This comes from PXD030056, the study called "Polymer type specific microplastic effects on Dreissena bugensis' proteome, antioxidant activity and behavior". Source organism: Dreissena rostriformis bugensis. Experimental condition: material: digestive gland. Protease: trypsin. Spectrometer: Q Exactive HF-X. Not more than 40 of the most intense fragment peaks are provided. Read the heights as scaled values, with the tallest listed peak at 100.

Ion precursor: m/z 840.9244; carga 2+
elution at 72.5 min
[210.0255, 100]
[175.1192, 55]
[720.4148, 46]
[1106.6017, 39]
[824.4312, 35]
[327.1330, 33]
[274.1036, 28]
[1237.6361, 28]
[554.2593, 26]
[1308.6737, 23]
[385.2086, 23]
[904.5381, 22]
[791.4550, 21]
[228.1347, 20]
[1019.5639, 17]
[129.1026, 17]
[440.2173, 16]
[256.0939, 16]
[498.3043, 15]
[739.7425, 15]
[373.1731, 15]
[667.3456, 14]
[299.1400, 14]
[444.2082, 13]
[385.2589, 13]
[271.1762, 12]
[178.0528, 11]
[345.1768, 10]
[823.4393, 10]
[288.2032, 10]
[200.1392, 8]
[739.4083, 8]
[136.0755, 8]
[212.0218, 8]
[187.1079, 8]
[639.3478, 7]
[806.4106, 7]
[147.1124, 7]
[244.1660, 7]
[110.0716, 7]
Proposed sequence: ASDVAMSDLAPTHPIR (very high)
PTMs: none; Calculated mass: 1679.8301 Da; Precursor mass error: +2.5 ppm; Precursor neutral mass: 1679.834 Da; Cleavage: one end was not made by the enzyme; Residues whose order the peaks leave open: A1-D3, P11-H13
Identified fragments:
[210.0255, 100] <?>
[175.1192, 55] <y1>
[720.4148, 46] <y6>
[1106.6017, 39] <y10>
[824.4312, 35] <?>
[327.1330, 33] <?>
[274.1036, 28] <b3>
[1237.6361, 28] <y11>
[554.2593, 26] <?>
[1308.6737, 23] <y12>
[385.2086, 23] <?>
[904.5381, 22] <y8>
[791.4550, 21] <y7>
[228.1347, 20] <?>
[1019.5639, 17] <y9>
[129.1026, 17] <?>
[440.2173, 16] <?>
[256.0939, 16] <b3-H2O>
[498.3043, 15] <?>
[739.7425, 15] <?>
[373.1731, 15] <b4>
[667.3456, 14] <?>
[299.1400, 14] <?>
[444.2082, 13] <b5>
[385.2589, 13] <y3>
[271.1762, 12] <y2-NH3>
[178.0528, 11] <?>
[345.1768, 10] <a4>
[823.4393, 10] <?>
[288.2032, 10] <y2>
[200.1392, 8] <?>
[739.4083, 8] <?>
[136.0755, 8] <?>
[212.0218, 8] <?>
[187.1079, 8] <?>
[639.3478, 7] <?>
[806.4106, 7] <?>
[147.1124, 7] <?>
[244.1660, 7] <?>
[110.0716, 7] <immonium H>